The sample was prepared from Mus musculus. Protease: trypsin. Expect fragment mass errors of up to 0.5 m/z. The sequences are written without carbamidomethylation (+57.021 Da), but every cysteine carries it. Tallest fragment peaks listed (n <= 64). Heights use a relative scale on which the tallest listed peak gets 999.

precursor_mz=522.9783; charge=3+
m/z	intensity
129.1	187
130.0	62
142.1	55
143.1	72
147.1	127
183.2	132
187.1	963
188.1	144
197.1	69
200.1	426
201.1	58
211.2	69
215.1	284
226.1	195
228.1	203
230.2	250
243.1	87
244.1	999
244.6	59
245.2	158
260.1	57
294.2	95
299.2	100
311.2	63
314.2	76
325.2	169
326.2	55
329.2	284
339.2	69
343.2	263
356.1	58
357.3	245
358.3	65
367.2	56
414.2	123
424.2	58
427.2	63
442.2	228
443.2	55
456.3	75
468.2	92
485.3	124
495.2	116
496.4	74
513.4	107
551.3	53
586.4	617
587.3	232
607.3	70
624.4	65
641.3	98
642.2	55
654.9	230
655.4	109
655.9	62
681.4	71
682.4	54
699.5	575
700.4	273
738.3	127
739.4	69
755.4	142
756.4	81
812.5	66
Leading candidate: TLNLAQNLLTQLPK - confident
Elemental formula: C70H123N19O21
Theoretical neutral mass: 1565.9141 Da
Precursor error: -0.7 ppm
Matched intensity: 61%
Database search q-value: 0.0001
Source protein: Carboxypeptidase N subunit 2 (Cpn2, Q9DBB9)
Protein's organism: Mus musculus
Precursor neutral mass: 1565.913 Da
Residues whose order the peaks leave open: T1-L2
Identified fragments:
  244.1 y2
  187.1 a2
  586.4 y5
  699.5 y6
  329.2 b3
  215.1 b2
  700.4 y6 iso1
  357.3 y3
  587.3 y5 iso1
  442.2 b4
  129.1 y1-H2O
  755.4 b7
  147.1 y1
  485.3 y4
  495.2 b5-H2O
  513.4 b5
  641.3 b6
  243.1 y4++
  756.4 b7 iso1
  681.4 y6-H2O
  197.1 b2-H2O
  339.2 y3-H2O
  812.5 y7
  358.3 y3 iso1
  624.4 b6-NH3
  311.2 b3-H2O
  424.2 b4-H2O
  443.2 b4 iso1
  642.2 b6 iso1